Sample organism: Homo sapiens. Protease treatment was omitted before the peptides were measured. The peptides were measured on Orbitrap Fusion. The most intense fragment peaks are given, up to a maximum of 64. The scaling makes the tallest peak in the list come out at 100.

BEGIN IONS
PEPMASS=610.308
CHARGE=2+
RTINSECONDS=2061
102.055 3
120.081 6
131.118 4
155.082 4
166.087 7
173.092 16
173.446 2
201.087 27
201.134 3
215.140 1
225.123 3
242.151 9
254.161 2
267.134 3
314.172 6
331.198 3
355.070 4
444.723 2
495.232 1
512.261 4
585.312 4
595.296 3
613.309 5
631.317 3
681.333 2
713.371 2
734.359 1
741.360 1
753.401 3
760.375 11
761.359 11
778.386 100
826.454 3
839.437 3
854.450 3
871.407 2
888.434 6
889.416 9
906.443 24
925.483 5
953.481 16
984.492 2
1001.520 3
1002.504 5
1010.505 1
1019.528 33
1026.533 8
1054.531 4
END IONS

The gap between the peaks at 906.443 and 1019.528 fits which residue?
Measured gap 113.085 versus residue mass 113.084: a match to leucine or isoleucine (L/I).

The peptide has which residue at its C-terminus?
Phenylalanine (F).

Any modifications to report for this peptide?
No reportable modification.

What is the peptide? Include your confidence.
AELQPRGSNTF, almost certain

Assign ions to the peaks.
102.055: imm. E, 120.081: imm. F, 166.087: y1+, 173.092: a2+, 201.087: b2+, 242.151: LQ internal, 254.161: PR internal, 267.134: y2+, 314.172: b3+, 444.723: y8-H2O++, 512.261: PRGSN internal, 613.309: PRGSNT internal, 681.333: y6+, 760.375: y7-H2O+, 761.359: y7-NH3+, 778.386: y7+, 839.437: b8+, 888.434: y8-H2O+, 889.416: y8-NH3+, 906.443: y8+, 925.483: a9+, 953.481: b9+, 1001.520: y9-H2O+, 1002.504: y9-NH3+, 1019.528: y9+, 1026.533: a10+, 1054.531: b10+

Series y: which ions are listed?
y1, y2, y6, y7, y8 and y9.